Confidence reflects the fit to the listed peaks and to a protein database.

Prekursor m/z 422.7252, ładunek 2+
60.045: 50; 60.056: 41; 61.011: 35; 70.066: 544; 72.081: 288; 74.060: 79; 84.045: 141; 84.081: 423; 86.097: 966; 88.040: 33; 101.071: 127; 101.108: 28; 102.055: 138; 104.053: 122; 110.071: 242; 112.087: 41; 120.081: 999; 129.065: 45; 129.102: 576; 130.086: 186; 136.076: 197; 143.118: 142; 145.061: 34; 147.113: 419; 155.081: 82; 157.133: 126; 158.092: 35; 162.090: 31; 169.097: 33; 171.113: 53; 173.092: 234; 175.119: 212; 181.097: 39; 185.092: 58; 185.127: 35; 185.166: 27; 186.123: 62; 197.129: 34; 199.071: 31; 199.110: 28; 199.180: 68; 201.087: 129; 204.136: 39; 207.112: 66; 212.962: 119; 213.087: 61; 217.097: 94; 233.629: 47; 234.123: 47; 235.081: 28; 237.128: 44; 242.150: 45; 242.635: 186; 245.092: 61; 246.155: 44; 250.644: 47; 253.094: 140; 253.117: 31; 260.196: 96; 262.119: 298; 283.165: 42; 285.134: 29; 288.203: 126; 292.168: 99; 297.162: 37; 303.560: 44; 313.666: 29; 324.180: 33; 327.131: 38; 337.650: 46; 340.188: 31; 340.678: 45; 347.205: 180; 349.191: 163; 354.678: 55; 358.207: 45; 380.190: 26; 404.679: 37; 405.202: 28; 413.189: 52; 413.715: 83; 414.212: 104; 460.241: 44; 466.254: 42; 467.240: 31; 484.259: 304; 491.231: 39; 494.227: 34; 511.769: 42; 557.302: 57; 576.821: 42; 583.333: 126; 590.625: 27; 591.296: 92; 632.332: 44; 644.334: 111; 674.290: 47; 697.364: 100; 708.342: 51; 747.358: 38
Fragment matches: 72.081 -> Imm-V, 74.060 -> Imm-T, 110.071 -> Imm-H, 112.087 -> Imm-R-NH3, 120.081 -> Imm-F, 158.092 -> y1-NH3, 175.119 -> y1, 233.629 -> y4-H2O^2, 234.123 -> a2, 242.635 -> y4^2, 245.092 -> b2-NH3, 246.155 -> y2, 262.119 -> b2, 283.165 -> y5-H2O^2, 292.168 -> y5^2, 340.188 -> y6-H2O^2, 340.678 -> y6-NH3^2, 347.205 -> y3, 349.191 -> y6^2, 413.715 -> precursor-H2O^2, 414.212 -> precursor-NH3^2, 466.254 -> y4-H2O, 467.240 -> y4-NH3, 484.259 -> y4, 583.333 -> y5, 697.364 -> y6
Assignment: FNVHTAR - 99%
Modified residues: none; Monoisotopic mass: 843.4351 Da; Bonds covered: 6 of 6; Taxon: Bos taurus; Order taken from the database: none

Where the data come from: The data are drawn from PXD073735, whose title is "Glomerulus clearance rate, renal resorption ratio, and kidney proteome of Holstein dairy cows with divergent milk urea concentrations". Material from Bos taurus was analysed. Recorded for this sample: strain: German Holstein; material: kidney cortex and medulla; medium: total mixed ration, 15% crude protein. The protein sample was treated with trypsin for digestion. What were the spectra measured on? Q Exactive HF.